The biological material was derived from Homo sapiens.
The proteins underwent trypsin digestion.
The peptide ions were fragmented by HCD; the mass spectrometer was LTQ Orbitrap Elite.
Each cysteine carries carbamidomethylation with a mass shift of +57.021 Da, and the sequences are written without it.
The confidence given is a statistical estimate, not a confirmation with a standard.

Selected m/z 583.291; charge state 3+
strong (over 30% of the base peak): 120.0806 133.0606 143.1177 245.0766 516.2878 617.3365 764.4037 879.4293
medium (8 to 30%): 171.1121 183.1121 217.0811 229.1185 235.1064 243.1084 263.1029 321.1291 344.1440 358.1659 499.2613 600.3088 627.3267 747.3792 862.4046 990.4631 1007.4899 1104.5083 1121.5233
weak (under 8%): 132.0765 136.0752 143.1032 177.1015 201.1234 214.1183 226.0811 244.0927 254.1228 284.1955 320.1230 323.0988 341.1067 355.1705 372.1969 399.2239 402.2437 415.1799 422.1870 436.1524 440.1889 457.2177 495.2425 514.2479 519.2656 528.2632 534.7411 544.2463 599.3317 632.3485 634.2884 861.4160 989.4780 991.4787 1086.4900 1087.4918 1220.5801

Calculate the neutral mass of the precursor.
Taking the proton mass 1.00728 off the m/z and then multiplying by 3 gives 1746.851 Da.

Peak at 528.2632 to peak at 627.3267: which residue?
gap=99.0635; residue=valine (V); residue mass=99.0684

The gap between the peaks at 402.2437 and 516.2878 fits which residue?
Between the peaks lies a gap of 114.0441, matching asparagine (N), for which the residue mass is 114.0429.

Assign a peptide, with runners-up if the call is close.
GLIDEVNQDFTNRIN 0.99

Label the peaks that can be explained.
immonium F at 120.0806; y1 at 133.0606; a2 at 143.1177; b2 at 171.1121; VN internal at 214.1183; DE-CO internal at 217.0811; y2-NH3 at 229.1185; DF-CO internal at 235.1064; NQ internal at 243.1084; QD internal at 244.0927; DE internal at 245.0766; DF internal at 263.1029; b3 at 284.1955; DEV internal at 344.1440; TNR internal at 372.1969; b4 at 399.2239; y3 at 402.2437; y8-H2O++ at 495.2425; y4-NH3 at 499.2613; y4 at 516.2878; FTNR internal at 519.2656; b5 at 528.2632; y5-H2O at 599.3317; y5-NH3 at 600.3088; y5 at 617.3365; b6 at 627.3267; y6-NH3 at 747.3792; y6 at 764.4037; y7-H2O at 861.4160; y7-NH3 at 862.4046; y7 at 879.4293; y8-H2O at 989.4780; y8-NH3 at 990.4631; y8 at 1007.4899; y9-NH3 at 1104.5083; y9 at 1121.5233; y10 at 1220.5801

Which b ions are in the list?
b2, b3, b4, b5 and b6.